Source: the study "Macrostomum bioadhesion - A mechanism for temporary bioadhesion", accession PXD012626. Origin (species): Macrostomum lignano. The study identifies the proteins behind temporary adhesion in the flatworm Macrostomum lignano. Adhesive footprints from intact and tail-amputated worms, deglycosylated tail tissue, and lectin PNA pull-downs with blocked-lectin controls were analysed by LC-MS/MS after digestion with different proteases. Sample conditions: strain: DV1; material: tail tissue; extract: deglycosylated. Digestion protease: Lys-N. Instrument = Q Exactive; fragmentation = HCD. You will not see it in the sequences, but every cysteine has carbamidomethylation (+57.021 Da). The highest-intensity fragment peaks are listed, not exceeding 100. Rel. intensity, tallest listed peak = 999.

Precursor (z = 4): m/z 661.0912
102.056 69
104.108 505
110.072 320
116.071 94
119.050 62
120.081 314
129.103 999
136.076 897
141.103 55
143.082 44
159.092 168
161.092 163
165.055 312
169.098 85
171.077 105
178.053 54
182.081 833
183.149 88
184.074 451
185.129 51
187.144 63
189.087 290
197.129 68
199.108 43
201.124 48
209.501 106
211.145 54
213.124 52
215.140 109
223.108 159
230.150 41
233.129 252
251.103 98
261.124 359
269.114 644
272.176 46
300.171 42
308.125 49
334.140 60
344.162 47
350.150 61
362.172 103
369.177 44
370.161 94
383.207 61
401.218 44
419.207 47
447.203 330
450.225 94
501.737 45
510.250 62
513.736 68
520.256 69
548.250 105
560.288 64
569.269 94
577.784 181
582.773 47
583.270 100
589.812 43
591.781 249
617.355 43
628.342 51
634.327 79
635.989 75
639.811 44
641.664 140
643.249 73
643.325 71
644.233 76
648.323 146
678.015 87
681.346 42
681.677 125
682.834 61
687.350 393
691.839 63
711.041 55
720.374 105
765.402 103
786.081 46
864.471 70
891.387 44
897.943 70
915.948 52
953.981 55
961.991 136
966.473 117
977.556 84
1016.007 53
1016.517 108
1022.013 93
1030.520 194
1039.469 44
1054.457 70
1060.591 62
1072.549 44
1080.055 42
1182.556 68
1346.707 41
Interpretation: KTFDREGQGYISAAELRHVLTSY (0.99)
Mods: none
Molecular formula: C117H181N33O37
Monoisotopic mass: 2640.3296 Da
Error: +2.3 ppm
Share of listed intensity explained: 41%
Annotation: 182.081 is y1+ +Y, 269.114 is y2+ +S, 370.161 is y3+ +T, 1346.707 is y12+, 230.150 is b2+ +KT, 510.250 is b9++, 1182.556 is b10+ +Y, 591.781 is b10++, 648.323 is b11++ +I, 691.839 is b12++ +S, 961.991 is b17++, 641.664 is b17+++, 1030.520 is b18++ +H, 687.350 is b18+++, 1080.055 is b19++ +V, 720.374 is b19+++, 251.103 is y2-H2O+, 213.124 is b2-NH3+, 501.737 is b9-NH3++, 582.773 is b10-H2O++, 583.270 is b10-NH3++, 639.811 is b11-NH3++, 682.834 is b12-H2O++, 1022.013 is b18-NH3++, 419.207 is int. FDR, 520.256 is int. TFDR, 548.250 is int. FDRE, 102.056 is immonium E, 110.072 is immonium H, 120.081 is immonium F, 136.076 is immonium Y